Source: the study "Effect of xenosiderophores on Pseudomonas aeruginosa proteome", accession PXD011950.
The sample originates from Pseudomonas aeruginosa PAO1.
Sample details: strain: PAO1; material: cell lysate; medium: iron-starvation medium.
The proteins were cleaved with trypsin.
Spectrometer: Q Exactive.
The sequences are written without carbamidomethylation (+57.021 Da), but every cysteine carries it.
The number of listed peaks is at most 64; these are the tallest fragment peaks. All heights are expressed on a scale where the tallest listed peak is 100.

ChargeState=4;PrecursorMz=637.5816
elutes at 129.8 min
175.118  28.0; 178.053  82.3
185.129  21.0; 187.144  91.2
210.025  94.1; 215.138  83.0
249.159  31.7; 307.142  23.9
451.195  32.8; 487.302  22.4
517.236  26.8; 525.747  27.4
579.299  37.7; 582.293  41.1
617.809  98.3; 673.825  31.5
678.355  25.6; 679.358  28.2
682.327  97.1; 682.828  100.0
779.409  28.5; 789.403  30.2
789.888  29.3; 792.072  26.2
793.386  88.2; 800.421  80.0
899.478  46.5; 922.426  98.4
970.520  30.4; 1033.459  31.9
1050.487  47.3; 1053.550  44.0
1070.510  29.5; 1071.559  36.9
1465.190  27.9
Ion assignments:
307.142 y2 +CK
451.195 y4 +GS
579.299 y5 +K
678.355 y6 +V
793.386 y7 +D
922.426 y8 +E
1050.487 y9 +Q
525.747 y9 2+
582.293 y10 2+ +L
617.809 y11 2+ +A
682.327 y12 2+ +E
789.403 y14 2+ +TI
800.421 b8
899.478 b9 +V
970.520 b10 +A
1071.559 b11 +T
1033.459 y9-NH3
517.236 y9-NH3 2+
673.825 y12-NH3 2+
1053.550 b11-H2O
185.129 internal-AL
187.144 internal-TI-CO
215.138 internal-TI
682.828 y12 2+ 13C
Top hit: GVTDIKADVATIEALQEDVKGSCK, 99%
PTMs: only the fixed ones
Calculated monoisotopic mass: 2546.2898 Da
Share of listed intensity explained: 75%
Backbone bonds with an ion: 14 of 23
Taxon: Pseudomonas aeruginosa
Observed mass: 2546.297 Da
Residues the ladder does not order: G1-D8, G21-S22, C23-K24